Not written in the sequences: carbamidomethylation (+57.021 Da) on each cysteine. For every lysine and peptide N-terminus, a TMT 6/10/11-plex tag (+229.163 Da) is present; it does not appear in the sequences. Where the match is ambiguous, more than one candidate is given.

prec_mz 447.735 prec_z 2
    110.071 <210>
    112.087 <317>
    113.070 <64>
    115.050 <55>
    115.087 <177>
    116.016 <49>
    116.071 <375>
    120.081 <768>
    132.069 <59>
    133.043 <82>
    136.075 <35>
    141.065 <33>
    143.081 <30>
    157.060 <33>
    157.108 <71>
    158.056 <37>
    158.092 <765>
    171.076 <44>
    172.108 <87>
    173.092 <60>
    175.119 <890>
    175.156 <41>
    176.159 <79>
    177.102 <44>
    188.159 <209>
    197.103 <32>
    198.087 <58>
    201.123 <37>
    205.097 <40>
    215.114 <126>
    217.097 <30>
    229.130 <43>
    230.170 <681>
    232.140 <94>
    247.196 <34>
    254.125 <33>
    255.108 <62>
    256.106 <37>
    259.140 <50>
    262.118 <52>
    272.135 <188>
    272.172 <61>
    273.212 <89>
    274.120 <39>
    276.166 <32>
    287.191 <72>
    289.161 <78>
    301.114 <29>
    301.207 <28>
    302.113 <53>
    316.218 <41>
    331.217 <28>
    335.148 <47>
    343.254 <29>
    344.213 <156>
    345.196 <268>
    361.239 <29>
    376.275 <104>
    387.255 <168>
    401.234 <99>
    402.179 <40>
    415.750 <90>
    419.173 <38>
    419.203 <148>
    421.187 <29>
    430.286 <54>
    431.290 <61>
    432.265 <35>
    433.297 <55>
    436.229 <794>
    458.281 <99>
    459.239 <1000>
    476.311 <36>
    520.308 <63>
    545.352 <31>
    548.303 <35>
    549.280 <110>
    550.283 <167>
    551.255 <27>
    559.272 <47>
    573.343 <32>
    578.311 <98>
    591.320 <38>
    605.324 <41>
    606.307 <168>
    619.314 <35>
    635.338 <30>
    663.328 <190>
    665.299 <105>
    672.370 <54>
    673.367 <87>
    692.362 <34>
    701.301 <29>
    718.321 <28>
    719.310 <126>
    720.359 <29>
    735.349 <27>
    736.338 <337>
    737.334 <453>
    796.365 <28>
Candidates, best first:
1) GGN[Deamidated]FGGR 99%
Modifications: deamidation on N3 | Theoretical neutral mass: 893.4558 Da | Backbone bonds with an ion: 6 of 6 | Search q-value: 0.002
Fragment ions: 175.12 is y_1, 232.14 is y_2, 289.16 is y_3, 436.23 is y_4, 551.26 is y_5, 287.19 is b_1, 344.21 is b_2, 459.24 is b_3, 606.31 is b_4, 663.33 is b_5, 157.11 is y_1-H2O, 158.09 is y_1-NH3, 215.11 is y_2-NH3, 272.14 is y_3-NH3, 419.20 is y_4-NH3, 316.22 is a_2, 578.31 is a_4, 635.34 is a_5, 115.05 is internal-GG, 177.10 is internal-FG-CO, 205.10 is internal-FG, 262.12 is internal-FGG, 112.09 is imm. R-NH3, 120.08 is imm. F, 230.17 is tag ion

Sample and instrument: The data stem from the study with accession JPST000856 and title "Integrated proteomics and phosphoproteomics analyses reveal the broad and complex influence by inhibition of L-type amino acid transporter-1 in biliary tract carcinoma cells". The sample was sourced from Homo sapiens. Sample details: strain: KKU-213; material: biliary tract cancer cells; extract: whole proteome. The protease here was trypsin. Acquired on Q Exactive.